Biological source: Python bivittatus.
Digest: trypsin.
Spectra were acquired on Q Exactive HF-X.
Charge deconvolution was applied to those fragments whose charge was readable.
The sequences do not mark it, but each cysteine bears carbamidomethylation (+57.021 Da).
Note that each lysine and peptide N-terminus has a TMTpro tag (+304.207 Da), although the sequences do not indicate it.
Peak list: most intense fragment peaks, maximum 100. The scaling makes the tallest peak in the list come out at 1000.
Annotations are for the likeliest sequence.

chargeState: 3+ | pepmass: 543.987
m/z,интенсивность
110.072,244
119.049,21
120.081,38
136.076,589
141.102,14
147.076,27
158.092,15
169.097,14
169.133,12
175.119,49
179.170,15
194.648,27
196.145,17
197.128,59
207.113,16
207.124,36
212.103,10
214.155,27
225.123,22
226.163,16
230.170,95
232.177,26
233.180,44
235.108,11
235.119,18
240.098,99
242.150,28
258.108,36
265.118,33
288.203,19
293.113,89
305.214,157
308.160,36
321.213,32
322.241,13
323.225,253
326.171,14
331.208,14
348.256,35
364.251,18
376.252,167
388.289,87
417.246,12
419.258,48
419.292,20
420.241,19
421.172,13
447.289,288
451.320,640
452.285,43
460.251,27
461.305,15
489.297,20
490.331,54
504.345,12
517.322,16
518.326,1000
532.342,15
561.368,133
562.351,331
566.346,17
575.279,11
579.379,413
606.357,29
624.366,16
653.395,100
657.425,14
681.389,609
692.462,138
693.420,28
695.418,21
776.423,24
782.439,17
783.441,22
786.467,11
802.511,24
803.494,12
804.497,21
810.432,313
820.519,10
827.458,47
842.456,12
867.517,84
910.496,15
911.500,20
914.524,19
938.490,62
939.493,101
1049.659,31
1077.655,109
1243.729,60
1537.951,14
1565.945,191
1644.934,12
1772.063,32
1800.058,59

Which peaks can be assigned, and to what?
- 518.33: b3
- 451.32: y1
- 681.39: b4
- 136.08: Y immonium
- 579.38: y2
- 562.35: y2-17
- 810.43: b5
- 447.29: b2
- 376.25: b1
- 305.21: whole tag
- 692.46: y3
- 561.37: y2-18
- 653.40: a4
- 240.10: int. EQ-18
- 293.11: int. YE
- 938.49: b6
- 490.33: a3
- 258.11: int. EQ
- 348.26: a1
- 265.12: int. YE-28
- 242.15: int. QL
- 214.16: int. QL-28
- 802.51: y4-18
- 419.29: a2
- 782.44: a5
- 226.16: y1^2+
- 207.11: int. AY-28
- 910.50: a6
- 421.17: int. YEQ
- 803.49: y4-17
- 235.11: int. AY
- 820.52: y4

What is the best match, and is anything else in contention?
AAAYEQLQK
Probability correct: 99%
Could also be: nothing close

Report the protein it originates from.
Mitochondrial import receptor subunit TOM70 (TOMM70, A0A9F2NIE4), residues 139 to 147.